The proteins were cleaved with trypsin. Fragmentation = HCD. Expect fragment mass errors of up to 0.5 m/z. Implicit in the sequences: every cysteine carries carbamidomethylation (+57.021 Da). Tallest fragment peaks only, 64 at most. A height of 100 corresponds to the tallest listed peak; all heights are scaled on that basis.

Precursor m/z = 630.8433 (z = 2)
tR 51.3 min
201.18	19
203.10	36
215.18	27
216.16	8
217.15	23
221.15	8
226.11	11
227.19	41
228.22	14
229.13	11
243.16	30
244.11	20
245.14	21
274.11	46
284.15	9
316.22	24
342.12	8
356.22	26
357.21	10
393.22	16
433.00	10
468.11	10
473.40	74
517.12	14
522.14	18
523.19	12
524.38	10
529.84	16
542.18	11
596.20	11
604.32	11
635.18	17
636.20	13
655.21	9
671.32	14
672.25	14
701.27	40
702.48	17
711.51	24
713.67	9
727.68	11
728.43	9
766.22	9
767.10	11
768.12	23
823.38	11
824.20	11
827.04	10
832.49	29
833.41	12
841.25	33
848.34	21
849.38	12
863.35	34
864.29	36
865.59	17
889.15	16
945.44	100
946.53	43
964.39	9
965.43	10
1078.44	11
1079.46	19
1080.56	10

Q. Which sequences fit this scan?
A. AMLPFAIQDVR
ID confidence: 0.99

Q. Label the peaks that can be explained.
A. 945.44 y8, 473.40 y8 2+, 274.11 y2, 946.53 y8 13C, 701.27 y6, 203.10 b2, 316.22 b3, 848.34 y7, 529.84 y9 2+, 517.12 y4, 849.38 y7 13C, 542.18 b5-H2O

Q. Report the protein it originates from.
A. Polyketide synthase PksL (pksL, Q05470), residues 1273 to 1283.